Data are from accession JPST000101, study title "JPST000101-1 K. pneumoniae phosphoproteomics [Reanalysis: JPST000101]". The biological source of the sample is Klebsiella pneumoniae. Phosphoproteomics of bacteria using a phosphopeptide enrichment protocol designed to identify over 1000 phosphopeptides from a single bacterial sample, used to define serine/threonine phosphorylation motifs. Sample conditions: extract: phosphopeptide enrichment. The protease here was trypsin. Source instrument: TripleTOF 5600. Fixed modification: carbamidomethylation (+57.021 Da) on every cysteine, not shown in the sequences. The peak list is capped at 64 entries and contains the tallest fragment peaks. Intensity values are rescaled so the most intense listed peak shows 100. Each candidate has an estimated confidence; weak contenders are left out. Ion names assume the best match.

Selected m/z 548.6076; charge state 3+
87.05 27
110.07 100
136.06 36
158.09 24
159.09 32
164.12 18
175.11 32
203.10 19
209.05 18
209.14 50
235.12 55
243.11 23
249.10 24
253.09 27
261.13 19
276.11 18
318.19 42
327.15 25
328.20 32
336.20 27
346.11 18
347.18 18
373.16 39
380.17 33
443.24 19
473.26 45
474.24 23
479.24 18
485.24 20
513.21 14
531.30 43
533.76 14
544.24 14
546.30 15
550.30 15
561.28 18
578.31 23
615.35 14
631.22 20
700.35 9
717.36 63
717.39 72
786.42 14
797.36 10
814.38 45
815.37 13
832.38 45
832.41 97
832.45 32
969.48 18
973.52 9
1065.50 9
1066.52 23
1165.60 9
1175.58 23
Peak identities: {"y4": 531.30, "y6": 717.36, "y7": 832.41, "y8++": 485.24, "y9": 1066.52, "y9++": 533.76, "y10": 1165.60, "b2": 243.11, "b3": 380.17, "b4": 479.24, "b5": 578.31, "y1-NH3": 158.09, "y3-NH3": 328.20, "y6-NH3": 700.35, "y7-H2O": 814.38, "y7-NH3": 815.37, "b5-NH3": 561.28, "a1": 87.05, "internal-GEW": 373.16, "imm W": 159.09}
Call: NQHVVPHN(deam)GEWAVR [very high]
Modifications: deamidation on N8
Formula: C72H106N24O21
Precursor error: +2.8 ppm
Bonds covered: 8 of 13
Measured neutral mass: 1642.801 Da
Order taken from the database: N1-Q2, G9-E10, W11-R14